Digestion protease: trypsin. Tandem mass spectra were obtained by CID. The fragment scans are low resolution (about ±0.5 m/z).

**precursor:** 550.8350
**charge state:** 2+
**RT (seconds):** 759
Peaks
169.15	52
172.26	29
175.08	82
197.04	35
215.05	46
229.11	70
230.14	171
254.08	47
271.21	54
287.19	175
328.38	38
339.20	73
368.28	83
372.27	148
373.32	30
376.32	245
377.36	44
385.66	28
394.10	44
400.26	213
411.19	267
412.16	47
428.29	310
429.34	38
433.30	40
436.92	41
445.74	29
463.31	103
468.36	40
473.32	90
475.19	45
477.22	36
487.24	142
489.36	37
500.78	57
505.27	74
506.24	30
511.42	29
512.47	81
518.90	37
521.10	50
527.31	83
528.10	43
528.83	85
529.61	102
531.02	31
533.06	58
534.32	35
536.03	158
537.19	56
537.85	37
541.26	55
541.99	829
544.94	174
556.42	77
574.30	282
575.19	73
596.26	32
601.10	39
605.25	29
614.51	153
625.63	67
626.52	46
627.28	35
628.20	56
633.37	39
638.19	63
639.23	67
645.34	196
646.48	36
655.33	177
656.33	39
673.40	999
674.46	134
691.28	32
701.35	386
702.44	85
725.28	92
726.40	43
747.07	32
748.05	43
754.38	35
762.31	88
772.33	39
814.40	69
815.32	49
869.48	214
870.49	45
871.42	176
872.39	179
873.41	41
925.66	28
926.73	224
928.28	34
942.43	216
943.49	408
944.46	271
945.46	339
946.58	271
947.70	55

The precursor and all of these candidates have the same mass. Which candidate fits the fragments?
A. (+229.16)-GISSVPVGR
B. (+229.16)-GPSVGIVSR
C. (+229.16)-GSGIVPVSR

(A)
Counting the matched b and y ions gives 14 for A, 6 for B and 5 for C.

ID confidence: almost certain
Fragment matches:
- y1, 175.08
- b1, 287.19
- a2, 372.27
- b2, 400.26
- y4-NH3, 411.19
- y4-NH3 isotope, 412.16
- y4, 428.29
- y4 isotope, 429.34
- b3, 487.24
- y5, 527.31
- precursor-H2O++, 541.99
- b4-H2O, 556.42
- b4, 574.30
- b4 isotope, 575.19
- b5-H2O, 655.33
- b5-H2O isotope, 656.33
- b5, 673.40
- b5 isotope, 674.46
- y7, 701.35
- y7 isotope, 702.44
- y8, 814.40
- b7, 869.48
- b7 isotope, 870.49